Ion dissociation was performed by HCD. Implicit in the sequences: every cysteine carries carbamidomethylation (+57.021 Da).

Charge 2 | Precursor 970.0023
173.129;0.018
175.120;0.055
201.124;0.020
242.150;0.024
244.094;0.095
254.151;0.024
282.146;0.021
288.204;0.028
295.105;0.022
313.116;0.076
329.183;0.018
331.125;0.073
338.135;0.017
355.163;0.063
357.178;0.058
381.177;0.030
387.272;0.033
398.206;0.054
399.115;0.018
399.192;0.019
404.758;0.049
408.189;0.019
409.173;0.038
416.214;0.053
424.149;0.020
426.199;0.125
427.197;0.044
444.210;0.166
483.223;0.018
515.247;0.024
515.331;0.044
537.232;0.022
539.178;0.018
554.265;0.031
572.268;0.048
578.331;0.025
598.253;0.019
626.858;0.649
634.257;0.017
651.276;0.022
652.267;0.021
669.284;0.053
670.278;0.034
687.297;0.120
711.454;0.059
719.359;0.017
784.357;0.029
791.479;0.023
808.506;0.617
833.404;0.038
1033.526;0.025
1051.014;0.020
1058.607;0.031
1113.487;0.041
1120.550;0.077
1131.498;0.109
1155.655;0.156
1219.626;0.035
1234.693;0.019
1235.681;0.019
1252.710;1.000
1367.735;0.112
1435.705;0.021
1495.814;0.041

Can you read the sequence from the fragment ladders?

Precursor (2+) at m/z 970.0023: neutral mass 1937.990 Da.

y series | from C-terminus | start H2O + H+ (19.018):
y1 175.120: +156.102 = R
y2 288.204: +113.084 = L/I
y3 387.272: +99.068 = V
y4 515.331: +128.059 = Q
y6 711.454: +196.123 = possibly P + V (order not shown)
y7 808.506: +97.052 = P
y9 1058.607: +250.101 = possibly S + Y (order not shown)
y10 1155.655: +97.048 = P
y11 1252.710: +97.055 = P
y12 1367.735: +115.025 = D
Remainder from the last y ion to MH+: 571.26 = an open gap

The b-ion series, read from the N-terminus, with a start of 1.007 (one proton):
b? 244.094: +243.087 = possibly D + Q, or E + N, or G + W (order not shown)
b? 331.125: +87.031 = S
b? 444.210: +113.085 = L/I
b? 572.268: +128.058 = Q
b? 687.297: +115.029 = D
b? 784.357: +97.060 = P
b? 1131.498: +347.141 = an open gap

What the steps support is [243.087 Da]SLQDPP[250.101 Da]P[196.123 Da]QVLR; they leave the rest open. Any L could be I.

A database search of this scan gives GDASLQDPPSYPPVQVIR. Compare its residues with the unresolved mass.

- GDA: calculated 243.086, observed 243.087
- SY: calculated 250.095, observed 250.101
- PV: calculated 196.121, observed 196.123
The whole peptide comes to 1937.985 Da, against 1937.990 measured.

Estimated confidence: 99%
What each peak is: y1 (175.120), y2 (288.204), y3 (387.272), y4 (515.331), y6 (711.454), y7 (808.506), y9 (1058.607), y10 (1155.655), y10++ (578.331), y11 (1252.710), y11++ (626.858), y12 (1367.735), b3 (244.094), b4 (331.125), b5 (444.210), b6 (572.268), b7 (687.297), b8 (784.357), b11 (1131.498), y7-NH3 (791.479), y11-H2O (1234.693), y11-NH3 (1235.681), b4-H2O (313.116), b5-H2O (426.199), b7-H2O (669.284), b11-H2O (1113.487), a5 (416.214), SL-CO internal (173.129), SL internal (201.124), LQ internal (242.150), PPS internal (282.146), SLQ internal (329.183), LQD internal (357.178)